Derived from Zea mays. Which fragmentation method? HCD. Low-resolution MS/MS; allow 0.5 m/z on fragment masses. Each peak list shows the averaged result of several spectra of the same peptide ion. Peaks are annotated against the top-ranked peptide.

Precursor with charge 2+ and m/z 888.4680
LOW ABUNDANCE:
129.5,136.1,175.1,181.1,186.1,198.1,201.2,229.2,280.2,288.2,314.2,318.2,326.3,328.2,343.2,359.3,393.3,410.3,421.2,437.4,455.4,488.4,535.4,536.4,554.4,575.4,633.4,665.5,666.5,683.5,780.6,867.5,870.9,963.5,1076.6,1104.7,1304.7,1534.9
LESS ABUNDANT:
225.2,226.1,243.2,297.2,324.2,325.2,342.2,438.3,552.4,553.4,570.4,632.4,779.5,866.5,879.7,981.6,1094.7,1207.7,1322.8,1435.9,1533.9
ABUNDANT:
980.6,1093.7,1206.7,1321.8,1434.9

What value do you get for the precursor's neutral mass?
Mass (neutral) 1774.921 Da, computed as (m/z − 1.00728) × 2.

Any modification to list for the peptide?
No, none.

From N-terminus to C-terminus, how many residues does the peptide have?
Length: 16 residues.

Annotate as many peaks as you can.
175.1: y1+ +R
288.2: y2+ +L
359.3: y3+ +A
488.4: y4+ +E
575.4: y5+ +S
632.4: y6+ +G
866.5: y8+ +SF
980.6: y9+ +N
1093.7: y10+ +I
1206.7: y11+ +I
1321.8: y12+ +D
1434.9: y13+ +L
1533.9: y14+ +V
243.2: b2+ +QN
342.2: b3+ +V
455.4: b4+ +L
570.4: b5+ +D
683.5: b6+ +I
963.5: y9-NH3+
1076.6: y10-NH3+
1304.7: y12-NH3+
225.2: b2-H2O+
324.2: b3-H2O+
325.2: b3-NH3+
437.4: b4-H2O+
438.3: b4-NH3+
552.4: b5-H2O+
553.4: b5-NH3+
665.5: b6-H2O+
666.5: b6-NH3+
314.2: a3+
779.5: y7+ or b7-NH3+
879.7: parent-H2O++
554.4: b5-NH3+ iso1
633.4: y6+ iso1
867.5: y8+ iso1
981.6: y9+ iso1
1094.7: y10+ iso1
1207.7: y11+ iso1
1322.8: y12+ iso1
1435.9: y13+ iso1
1534.9: y14+ iso1

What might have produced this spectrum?
QNVLDIINSFGSEALR (confidence 0.99)

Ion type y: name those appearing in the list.
y1, y2, y3, y4, y5, y6, y8, y9, y10, y11, y12, y13 and y14.

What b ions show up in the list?
b2, b3, b4, b5 and b6.